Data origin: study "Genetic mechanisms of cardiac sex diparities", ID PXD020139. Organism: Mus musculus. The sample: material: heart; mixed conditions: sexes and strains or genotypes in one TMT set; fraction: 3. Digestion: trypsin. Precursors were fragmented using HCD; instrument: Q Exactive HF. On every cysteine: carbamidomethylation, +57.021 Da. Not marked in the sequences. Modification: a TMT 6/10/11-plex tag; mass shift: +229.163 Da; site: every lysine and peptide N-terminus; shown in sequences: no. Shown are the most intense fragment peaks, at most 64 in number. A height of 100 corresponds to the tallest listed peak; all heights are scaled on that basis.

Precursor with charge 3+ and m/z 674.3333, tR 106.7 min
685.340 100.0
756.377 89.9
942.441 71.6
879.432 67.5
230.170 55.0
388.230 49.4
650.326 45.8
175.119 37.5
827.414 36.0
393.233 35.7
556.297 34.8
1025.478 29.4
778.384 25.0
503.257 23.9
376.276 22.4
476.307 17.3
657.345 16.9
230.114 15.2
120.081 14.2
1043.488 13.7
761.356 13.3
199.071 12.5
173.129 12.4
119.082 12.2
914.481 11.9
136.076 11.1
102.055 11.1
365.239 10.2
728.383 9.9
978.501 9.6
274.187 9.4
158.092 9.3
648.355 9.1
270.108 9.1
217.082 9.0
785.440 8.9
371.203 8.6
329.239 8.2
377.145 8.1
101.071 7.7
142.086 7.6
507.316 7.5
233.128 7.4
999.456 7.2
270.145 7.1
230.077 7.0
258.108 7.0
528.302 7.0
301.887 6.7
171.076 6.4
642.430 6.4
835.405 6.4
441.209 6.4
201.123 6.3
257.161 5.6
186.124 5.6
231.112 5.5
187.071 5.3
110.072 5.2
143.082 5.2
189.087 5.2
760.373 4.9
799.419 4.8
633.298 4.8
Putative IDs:
#1 YYEAADTVTQFDNVR (confidence 0.99)
Mods: only the fixed ones | Error: +2.0 ppm | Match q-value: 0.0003
Ions assigned:
685.34 → b(3)
756.38 → b(4)
942.44 → b(6)
879.43 → y(7)
230.17 → intact tag
388.23 → y(3)
650.33 → y(5)
175.12 → y(1)
827.41 → b(5)
393.23 → b(1)
556.30 → b(2)
1025.48 → b(7)-H2O
778.38 → y(6)
503.26 → y(4)
657.35 → a(3)
230.11 → internal TQ
120.08 → F immonium
1043.49 → b(7)
761.36 → y(6)-NH3
199.07 → internal DT-H2O
173.13 → internal TV-CO
136.08 → Y immonium
102.06 → E immonium
365.24 → a(1)
728.38 → a(4)
978.50 → y(8)
274.19 → y(2)
158.09 → y(1)-NH3
217.08 → internal DT
371.20 → y(3)-NH3
377.15 → internal FDN
101.07 → Q immonium
230.08 → internal DN
258.11 → internal AAD
528.30 → a(2)
201.12 → internal TV
257.16 → y(2)-NH3
187.07 → internal AD
143.08 → internal AA
189.09 → internal DT-CO
760.37 → y(6)-H2O
799.42 → a(5)